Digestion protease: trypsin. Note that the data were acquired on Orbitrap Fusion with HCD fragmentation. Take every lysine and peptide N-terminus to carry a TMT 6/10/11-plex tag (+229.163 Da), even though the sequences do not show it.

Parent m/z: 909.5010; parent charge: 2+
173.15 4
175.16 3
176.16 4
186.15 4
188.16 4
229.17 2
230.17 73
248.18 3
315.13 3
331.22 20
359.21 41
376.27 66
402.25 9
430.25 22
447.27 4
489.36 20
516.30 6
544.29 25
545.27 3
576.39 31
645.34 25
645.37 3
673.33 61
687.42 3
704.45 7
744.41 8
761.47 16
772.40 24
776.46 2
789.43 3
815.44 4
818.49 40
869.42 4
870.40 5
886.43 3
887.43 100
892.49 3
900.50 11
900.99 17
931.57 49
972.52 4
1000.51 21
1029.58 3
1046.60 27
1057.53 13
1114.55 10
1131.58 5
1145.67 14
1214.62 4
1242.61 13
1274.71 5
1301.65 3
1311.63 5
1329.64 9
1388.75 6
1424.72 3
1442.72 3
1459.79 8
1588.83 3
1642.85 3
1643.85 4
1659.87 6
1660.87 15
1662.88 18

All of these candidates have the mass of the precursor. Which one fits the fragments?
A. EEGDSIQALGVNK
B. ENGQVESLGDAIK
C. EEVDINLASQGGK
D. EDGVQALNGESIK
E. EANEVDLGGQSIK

Best fit: E

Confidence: 0.99
Fragment matches:
- y(1), 376.27
- y(2), 489.36
- y(3), 576.39
- y(4), 704.45
- y(5), 761.47
- y(6), 818.49
- y(7), 931.57
- y(8), 1046.60
- y(9), 1145.67
- y(10), 1274.71
- y(11), 1388.75
- y(12), 1459.79
- b(1), 359.21
- b(2), 430.25
- b(3), 544.29
- b(4), 673.33
- b(5), 772.40
- b(6), 887.43
- b(7), 1000.51
- b(8), 1057.53
- b(9), 1114.55
- b(10), 1242.61
- b(11), 1329.64
- b(12), 1442.72
- y(4)-NH3, 687.42
- y(8)-NH3, 1029.58
- b(6)-H2O, 869.42
- b(6)-NH3, 870.40
- b(11)-H2O, 1311.63
- b(12)-H2O, 1424.72
- a(1), 331.22
- a(2), 402.25
- a(3), 516.30
- a(4), 645.34
- a(5), 744.41
- a(7), 972.52
- a(10), 1214.62
- a(11), 1301.65
- p-H2O(2+), 900.50
- p-NH3(2+), 900.99
- internal ANE, 315.13
- tag ion, 230.17